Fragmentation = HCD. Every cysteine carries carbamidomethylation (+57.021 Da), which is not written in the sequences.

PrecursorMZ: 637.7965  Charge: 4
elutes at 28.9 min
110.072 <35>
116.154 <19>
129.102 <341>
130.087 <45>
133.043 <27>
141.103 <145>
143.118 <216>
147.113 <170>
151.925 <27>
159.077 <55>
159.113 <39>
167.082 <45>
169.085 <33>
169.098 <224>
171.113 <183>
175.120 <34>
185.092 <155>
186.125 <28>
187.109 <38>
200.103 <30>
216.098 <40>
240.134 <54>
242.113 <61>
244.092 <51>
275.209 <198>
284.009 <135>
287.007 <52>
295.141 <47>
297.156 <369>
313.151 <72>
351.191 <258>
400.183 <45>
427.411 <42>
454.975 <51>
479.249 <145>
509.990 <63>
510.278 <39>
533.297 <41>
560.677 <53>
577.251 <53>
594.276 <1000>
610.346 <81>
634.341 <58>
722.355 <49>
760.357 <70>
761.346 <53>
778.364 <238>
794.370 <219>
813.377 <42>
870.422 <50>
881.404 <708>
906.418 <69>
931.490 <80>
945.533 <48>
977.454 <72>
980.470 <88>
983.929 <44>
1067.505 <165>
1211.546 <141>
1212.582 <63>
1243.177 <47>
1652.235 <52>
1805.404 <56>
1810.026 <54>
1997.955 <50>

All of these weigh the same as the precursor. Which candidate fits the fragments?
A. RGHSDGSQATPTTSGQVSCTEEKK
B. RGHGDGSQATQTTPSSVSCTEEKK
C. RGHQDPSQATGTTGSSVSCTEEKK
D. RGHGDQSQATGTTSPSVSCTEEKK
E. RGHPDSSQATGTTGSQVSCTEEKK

The answer is C. Count of matched b and y ions: 8 for A, 9 for B, 15 for C, 10 for D and 9 for E.

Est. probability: 0.99
Fragment assignments: 110.072 = imm(H) | 129.102 = y1-18 | 130.087 = y1-17 | 133.043 = imm(C(cam)) | 147.113 = y1 | 159.077 = internal TG | 159.113 = internal SV-28 | 167.082 = internal PS-18 | 169.098 = internal SV-18 | 185.092 = internal PS | 187.109 = internal SV | 200.103 = internal QA | 216.098 = internal SQ | 244.092 = internal QD | 275.209 = y2 | 295.141 = internal PSQ-18 | 313.151 = internal PSQ | 351.191 = b3 | 479.249 = b4 | 533.297 = y4 | 577.251 = b5-17 | 594.276 = b5 | 634.341 = y5 | 760.357 = b7-18 | 778.364 = b7 | 794.370 = y6 | 813.377 = y16-17^2 | 881.404 = y7 | 906.418 = b8 | 977.454 = b9 | 980.470 = y8 | 1067.505 = y9 | 1211.546 = y11